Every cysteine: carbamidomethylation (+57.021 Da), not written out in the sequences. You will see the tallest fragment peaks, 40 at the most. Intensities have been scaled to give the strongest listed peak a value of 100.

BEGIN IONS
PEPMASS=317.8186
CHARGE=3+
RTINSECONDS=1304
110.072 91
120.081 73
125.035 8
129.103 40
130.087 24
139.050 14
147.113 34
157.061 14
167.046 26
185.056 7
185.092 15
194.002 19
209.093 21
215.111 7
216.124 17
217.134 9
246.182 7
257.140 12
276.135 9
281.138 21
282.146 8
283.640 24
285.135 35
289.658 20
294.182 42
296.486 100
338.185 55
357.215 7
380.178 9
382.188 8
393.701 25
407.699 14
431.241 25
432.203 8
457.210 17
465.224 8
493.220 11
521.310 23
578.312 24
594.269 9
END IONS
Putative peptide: M[+15.9949]EPFHFK 0.99
Mods: oxidation on M1
Precursor error: +2.0 ppm
Explained intensity: 70%
Protein match: Plasma protease C1 inhibitor (SERPING1, P05155)
Position in protein: 310-316
Protein's organism: Homo sapiens
Precursor neutral mass: 950.434 Da
Order not shown by the fragments: M1-E2
Assignments:
m/z 110.07: imm H
m/z 120.08: imm F
m/z 129.10: y1-H2O
m/z 130.09: y1-NH3
m/z 147.11: y1
m/z 216.12: y3^2+
m/z 257.14: internal FH-CO
m/z 285.14: internal FH
m/z 289.66: y4^2+
m/z 294.18: y2
m/z 296.49: parent-CH4SO^3+
m/z 338.19: y5^2+
m/z 382.19: internal PFH
m/z 393.70: y6-H2O^2+
m/z 431.24: y3
m/z 432.20: internal FHF
m/z 457.21: b4-CH4SO
m/z 578.31: y4
m/z 594.27: b5-CH4SO

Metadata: Source organism: Homo sapiens. Digestion of the proteins employed trypsin. Note that fragmentation was by HCD.